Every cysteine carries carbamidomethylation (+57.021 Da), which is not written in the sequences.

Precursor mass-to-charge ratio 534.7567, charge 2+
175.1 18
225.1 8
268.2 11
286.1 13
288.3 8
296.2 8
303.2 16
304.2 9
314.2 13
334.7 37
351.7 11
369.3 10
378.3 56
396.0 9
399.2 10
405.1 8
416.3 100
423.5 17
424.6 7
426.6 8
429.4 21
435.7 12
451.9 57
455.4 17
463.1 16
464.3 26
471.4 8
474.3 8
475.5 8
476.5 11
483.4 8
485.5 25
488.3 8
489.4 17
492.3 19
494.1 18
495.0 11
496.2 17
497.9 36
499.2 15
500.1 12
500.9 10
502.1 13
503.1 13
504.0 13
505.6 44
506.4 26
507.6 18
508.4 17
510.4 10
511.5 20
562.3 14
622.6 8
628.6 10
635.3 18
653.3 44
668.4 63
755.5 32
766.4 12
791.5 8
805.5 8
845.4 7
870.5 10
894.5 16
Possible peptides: {"[Formyl]-LGDSHDLQR": 0.90}
Modifications: formylation on the N-terminus | Formula: C43H69N15O17 | Theoretical neutral mass: 1067.4996 Da | Explained intensity: 41% | Bonds covered: 7 of 8 | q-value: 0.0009 | Precursor neutral mass: 1067.499 Da
Identified fragments:
ion	m/z
y1	175.1
a3 or y2-NH3	286.1
b3-H2O	296.2
y2	303.2
b3	314.2
y5++	334.7
y6++	378.3
y3	416.3
y8++	464.3
b6-H2O	635.3
b6	653.3
y5	668.4
y6	755.5
b7	766.4
y7	870.5
b8	894.5

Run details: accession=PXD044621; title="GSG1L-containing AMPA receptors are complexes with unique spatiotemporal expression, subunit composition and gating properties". Sample source (organism): Rattus norvegicus. Experimental condition: material: brain membranes; extract: affinity purified protein complexes, in-gel tryptic digest. Cleaved with trypsin. For these measurements the instrument was LTQ Orbitrap Elite. The fragment scans are low resolution (about ±0.5 m/z).